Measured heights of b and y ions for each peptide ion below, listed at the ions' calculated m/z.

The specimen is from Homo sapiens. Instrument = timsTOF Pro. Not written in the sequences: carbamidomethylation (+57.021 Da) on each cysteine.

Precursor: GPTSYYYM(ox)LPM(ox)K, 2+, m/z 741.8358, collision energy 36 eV
    391.2010,1.00 [y3]
    506.2245,0.90 [b5]
    1140.5104,0.68 [y8]
    814.3838,0.55 [y6]
    977.4471,0.51 [y7]
    1336.5588,0.37 [b11]
    343.1612,0.30 [b4]
    504.2850,0.13 [y4]
    651.3204,0.13 [y5]

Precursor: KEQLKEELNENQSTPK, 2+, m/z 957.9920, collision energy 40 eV
    432.2453,1.00 [y4]
    244.1656,0.91 [y2]
    917.4323,0.81 [y8]
    386.2034,0.78 [b3]
    885.4677,0.42 [b7]
    674.3468,0.38 [y6]
    627.3824,0.20 [b5]
    756.4250,0.16 [b6]

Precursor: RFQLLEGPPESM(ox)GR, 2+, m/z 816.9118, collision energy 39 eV
    304.1768,1.00 [b2]
    545.3195,0.99 [b4]
    658.4035,0.77 [b5]
    232.1404,0.76 [y2]
    466.2079,0.68 [y4]
    846.3774,0.67 [y8]
    844.4676,0.43 [b7]
    1329.6467,0.43 [y12]
    787.4461,0.40 [b6]
    1167.6157,0.35 [b10]

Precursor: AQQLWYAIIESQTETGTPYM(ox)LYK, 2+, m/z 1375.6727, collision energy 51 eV
    974.5095,1.00 [b8]
    441.2456,0.74 [b4]
    423.2602,0.62 [y3]
    328.1616,0.58 [b3]
    310.1761,0.50 [y2]
    790.3882,0.49 [b6]
    830.4117,0.48 [y6]
    570.2956,0.47 [y4]
    1663.7520,0.44 [y14]
    861.4254,0.42 [b7]
    1303.6681,0.40 [b11]
    988.4808,0.38 [y8]
    1087.5935,0.37 [b9]
    931.4594,0.35 [y7]
    627.3250,0.34 [b5]
    1089.5286,0.33 [y9]
    1218.5710,0.26 [y10]
    1216.6361,0.16 [b10]
    1534.7094,0.08 [y13]

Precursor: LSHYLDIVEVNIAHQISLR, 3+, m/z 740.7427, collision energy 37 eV
    753.4366,1.00 [y6]
    575.8382,0.68 [y10^2]
    585.3137,0.50 [b10^2]
    824.4737,0.49 [y7]
    469.2825,0.41 [y8^2]
    803.9492,0.40 [y14^2]
    375.2350,0.38 [y3]
    860.4912,0.38 [y15^2]
    640.3595,0.37 [y11^2]
    866.9545,0.37 [b15^2]
    729.3566,0.36 [b6]
    338.1823,0.34 [b3]
    377.2219,0.34 [y6^2]
    746.4357,0.33 [y13^2]
    802.9252,0.32 [b14^2]
    642.3351,0.31 [b11^2]
    937.5578,0.30 [y8]
    488.3191,0.29 [y4]
    689.8937,0.29 [y12^2]
    1051.6007,0.29 [y9]
    288.2030,0.27 [y2]
    501.2456,0.27 [b4]
    412.7405,0.26 [y7^2]
    614.3297,0.26 [b5]
    616.3777,0.23 [y5]
    1070.5516,0.21 [b9]
    526.3040,0.19 [y9^2]
    471.2582,0.16 [b8^2]
    842.4407,0.15 [b7]
    942.0229,0.14 [y16^2]
    941.5091,0.13 [b8]
    535.7795,0.12 [b9^2]
    1279.7117,0.06 [y11]